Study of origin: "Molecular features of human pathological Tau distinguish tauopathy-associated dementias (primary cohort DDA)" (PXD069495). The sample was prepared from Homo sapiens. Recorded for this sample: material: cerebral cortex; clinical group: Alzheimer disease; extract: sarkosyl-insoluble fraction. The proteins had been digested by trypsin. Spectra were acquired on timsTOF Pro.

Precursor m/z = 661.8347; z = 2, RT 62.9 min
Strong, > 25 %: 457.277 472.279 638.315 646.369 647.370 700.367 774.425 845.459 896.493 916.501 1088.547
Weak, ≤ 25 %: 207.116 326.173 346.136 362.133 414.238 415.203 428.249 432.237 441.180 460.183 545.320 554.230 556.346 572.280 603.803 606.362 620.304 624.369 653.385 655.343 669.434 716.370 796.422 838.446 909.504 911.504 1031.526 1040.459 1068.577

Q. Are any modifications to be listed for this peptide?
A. No reportable modification.

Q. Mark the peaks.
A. 432.24 -> y3+ +WAR, 545.32 -> y4+ +L, 646.37 -> y5+ +T, 774.43 -> y6+ +Q, 845.46 -> y7+ +A, 916.50 -> y8+ +A, 1031.53 -> y9+ +D, 1088.55 -> y10+ +G, 460.18 -> b5-H2O+, 207.12 -> a2+, 414.24 -> internal AQTL

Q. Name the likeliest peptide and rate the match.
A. SFGDAAQTLWAR
Reliability: high

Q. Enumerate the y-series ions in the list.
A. y3, y4, y5, y6, y7, y8, y9 and y10.